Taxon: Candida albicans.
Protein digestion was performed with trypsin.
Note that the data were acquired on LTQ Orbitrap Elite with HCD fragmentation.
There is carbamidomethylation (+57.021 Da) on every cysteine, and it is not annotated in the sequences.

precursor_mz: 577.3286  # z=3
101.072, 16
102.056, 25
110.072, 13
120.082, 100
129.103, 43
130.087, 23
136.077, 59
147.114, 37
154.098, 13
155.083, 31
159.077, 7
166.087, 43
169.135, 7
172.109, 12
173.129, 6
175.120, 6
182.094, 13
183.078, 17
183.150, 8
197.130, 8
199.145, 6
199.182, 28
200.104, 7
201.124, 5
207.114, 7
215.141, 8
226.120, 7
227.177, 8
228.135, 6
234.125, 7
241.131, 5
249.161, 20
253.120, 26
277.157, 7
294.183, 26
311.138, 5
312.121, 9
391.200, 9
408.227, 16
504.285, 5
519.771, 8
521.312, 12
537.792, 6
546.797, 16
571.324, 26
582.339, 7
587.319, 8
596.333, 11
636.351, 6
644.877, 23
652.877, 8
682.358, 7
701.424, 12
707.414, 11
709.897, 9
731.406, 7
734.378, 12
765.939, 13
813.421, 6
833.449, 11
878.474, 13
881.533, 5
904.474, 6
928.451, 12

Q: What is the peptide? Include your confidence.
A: QAELTRPVQSVLNFK
Probability: 99%
Competing matches: none in contention

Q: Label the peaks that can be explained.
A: a1 101.072; imm E 102.056; imm F 120.082; y1-H2O 129.103; y1-NH3 130.087; y1 147.114; internal PV-CO 169.135; a2 172.109; b2-H2O 182.094; b2-NH3 183.078; internal PV 197.130; b2 200.104; internal LT 215.141; internal VQ 228.135; y2-NH3 277.157; y2 294.183; b3-H2O 311.138; b3-NH3 312.121; y3-NH3 391.200; y3 408.227; y4-NH3 504.285; y4 521.312; b10-H2O++ 546.797; p-H2O+++ 571.324; b11-H2O++ 596.333; y11++ 644.877; b12-H2O++ 652.877; b6-NH3 682.358; y12++ 701.424; y6 707.414; b13-H2O++ 709.897; y13++ 765.939; b8-NH3 878.474

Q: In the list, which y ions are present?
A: y1, y2, y3, y4, y6, y11, y12 and y13.

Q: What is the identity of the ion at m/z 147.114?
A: The m/z 147.114 peak is y1, meaning the last residue (K), charge 1+.

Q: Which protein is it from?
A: NADH:ubiquinone oxidoreductase intermediate-associated protein 30 domain-containing protein (CAALFM_C101630WA, A0A1D8PCJ4), residues 18 to 32.

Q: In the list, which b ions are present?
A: b2.